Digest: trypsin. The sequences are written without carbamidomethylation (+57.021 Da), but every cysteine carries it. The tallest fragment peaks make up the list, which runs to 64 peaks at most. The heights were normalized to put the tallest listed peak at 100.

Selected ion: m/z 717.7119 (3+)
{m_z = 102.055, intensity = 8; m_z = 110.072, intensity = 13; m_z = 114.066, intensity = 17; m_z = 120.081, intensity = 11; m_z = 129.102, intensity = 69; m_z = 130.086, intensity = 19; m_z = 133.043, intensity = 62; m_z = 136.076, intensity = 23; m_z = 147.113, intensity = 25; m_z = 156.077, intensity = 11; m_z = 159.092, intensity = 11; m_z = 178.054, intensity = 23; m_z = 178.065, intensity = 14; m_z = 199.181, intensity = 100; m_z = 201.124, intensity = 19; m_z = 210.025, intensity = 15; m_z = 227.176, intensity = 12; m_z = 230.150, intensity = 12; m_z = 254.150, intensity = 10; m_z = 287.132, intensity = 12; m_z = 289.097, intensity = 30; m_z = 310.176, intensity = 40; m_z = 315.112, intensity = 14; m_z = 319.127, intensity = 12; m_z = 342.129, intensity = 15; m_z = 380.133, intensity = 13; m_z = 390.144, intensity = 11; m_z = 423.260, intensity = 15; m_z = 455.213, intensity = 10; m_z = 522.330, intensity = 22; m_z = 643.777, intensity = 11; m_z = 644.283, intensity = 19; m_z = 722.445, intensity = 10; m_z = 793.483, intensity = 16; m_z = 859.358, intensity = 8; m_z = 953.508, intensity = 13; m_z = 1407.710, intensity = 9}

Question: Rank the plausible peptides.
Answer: LICQTKPDEICATVVIYK [very strong, 99%]

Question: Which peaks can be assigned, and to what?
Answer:
- y1, 147.113
- y2, 310.176
- y3, 423.260
- y4, 522.330
- y6, 722.445
- y7, 793.483
- y8, 953.508
- y12, 1407.710
- b2, 227.176
- y1-H2O, 129.102
- y1-NH3, 130.086
- a2, 199.181
- internal-TV, 201.124
- internal-TK, 230.150
- internal-CQ, 289.097
- internal-PDE, 342.129
- internal-CQT, 390.144
- internal-PDEI, 455.213
- imm E, 102.055
- imm C(cam), 133.043
- imm Y, 136.076

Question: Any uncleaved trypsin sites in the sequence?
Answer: None were missed.

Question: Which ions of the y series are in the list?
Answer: y1, y2, y3, y4, y6, y7, y8 and y12.

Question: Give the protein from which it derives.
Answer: UPAR/Ly6 domain-containing protein (Gm9513, A0ABK0LEM8), residues 41 to 58.

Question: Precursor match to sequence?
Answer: The deviation from the calculated m/z of 717.7111 is +1.1 ppm.